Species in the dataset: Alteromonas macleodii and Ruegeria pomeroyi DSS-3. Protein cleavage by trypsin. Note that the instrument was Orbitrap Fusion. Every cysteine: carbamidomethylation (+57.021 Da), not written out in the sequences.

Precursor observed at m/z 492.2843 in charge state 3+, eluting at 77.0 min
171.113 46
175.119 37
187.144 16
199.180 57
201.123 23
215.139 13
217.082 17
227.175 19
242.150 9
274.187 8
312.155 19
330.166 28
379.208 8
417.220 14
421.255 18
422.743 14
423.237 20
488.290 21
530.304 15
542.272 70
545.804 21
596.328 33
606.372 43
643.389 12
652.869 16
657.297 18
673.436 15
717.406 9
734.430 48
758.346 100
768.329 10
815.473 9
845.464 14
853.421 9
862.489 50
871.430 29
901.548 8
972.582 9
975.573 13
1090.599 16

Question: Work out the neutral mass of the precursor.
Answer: The neutral mass is 1473.831 Da, from (m/z − 1.00728) × 3.

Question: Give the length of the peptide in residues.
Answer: The peptide is 13 residues long.

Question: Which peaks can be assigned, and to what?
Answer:
175.119	y1 +R
274.187	y2 +V
421.255	y3 +F
606.372	y5 +GK
734.430	y6 +Q
862.489	y7 +Q
975.573	y8 +I
488.290	y8²⁺
1090.599	y9 +D
545.804	y9²⁺
596.328	y10²⁺ +T
652.869	y11²⁺ +L
171.113	b2 +AV
717.406	y6-NH3
845.464	y7-NH3
423.237	y7-NH3²⁺
187.144	int LT-CO
215.139	int LT
217.082	int TD
242.150	int IQ
312.155	int LTD-H2O
330.166	int LTD

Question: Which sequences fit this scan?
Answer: AVLTDIQQGKFVR (prob. 0.99)
Probably mixed in: ILTDYGFR/2 at m/z 492.76, with b2 227.175, y3 379.208, y4 542.272, y5 657.297, y6 758.346, y7 871.430